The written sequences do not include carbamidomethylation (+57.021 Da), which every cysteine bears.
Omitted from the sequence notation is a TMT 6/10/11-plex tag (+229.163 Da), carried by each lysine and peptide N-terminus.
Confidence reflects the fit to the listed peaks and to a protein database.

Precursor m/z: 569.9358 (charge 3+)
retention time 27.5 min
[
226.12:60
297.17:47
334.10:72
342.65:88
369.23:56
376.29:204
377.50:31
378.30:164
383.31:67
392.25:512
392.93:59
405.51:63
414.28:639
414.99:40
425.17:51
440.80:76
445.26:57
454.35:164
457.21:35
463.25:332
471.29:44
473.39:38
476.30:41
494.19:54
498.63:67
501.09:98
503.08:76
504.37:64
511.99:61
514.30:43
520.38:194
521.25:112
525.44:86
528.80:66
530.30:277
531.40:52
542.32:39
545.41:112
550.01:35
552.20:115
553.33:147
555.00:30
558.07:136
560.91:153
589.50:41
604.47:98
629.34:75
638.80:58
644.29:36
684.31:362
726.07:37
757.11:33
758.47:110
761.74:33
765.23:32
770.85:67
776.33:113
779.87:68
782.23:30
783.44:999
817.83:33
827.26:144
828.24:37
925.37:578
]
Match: QATPGVPAQQS(+79.97)PSM
ID confidence: 0.95
Close rivals: none
Mods: phosphorylation on S11
Chemical formula: C66[13C]4H116N18[15N]O26PS
Theoretical neutral mass: 1706.7902 Da
Intensity explained: 45%
Cleavages seen: 9 of 13
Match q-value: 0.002
Protein match: Lysine-specific histone demethylase 1A (KDM1A, O60341)
Precursor neutral mass: 1706.786 Da
Residues the ladder does not order: Q1-T3, P4-G5, P12-S13
Peaks accounted for: y3+ +PSM (334.10) | y4+ +S(+79.97) (501.09) | y5+ +Q (629.34) | y8+ +PAQ (925.37) | b3+ +QAT (530.30) | b5+ +PG (684.31) | b5++ (342.65) | b6+ +V (783.44) | b6++ (392.25) | b7++ +P (440.80) | b8++ +A (476.30) | b10++ +QQ (604.47) | b13++ +S(+79.97)PS (779.87) | y8-H3PO4+ (827.26) | b11-H3PO4++ (638.80) | b3+ M+1 (531.40)

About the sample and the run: Species of origin: Homo sapiens. Peptides were produced with trypsin as the protease. Run on Orbitrap Fusion Lumos, fragmented with CID. Fragments were measured at unit resolution, so match them within 0.5 m/z.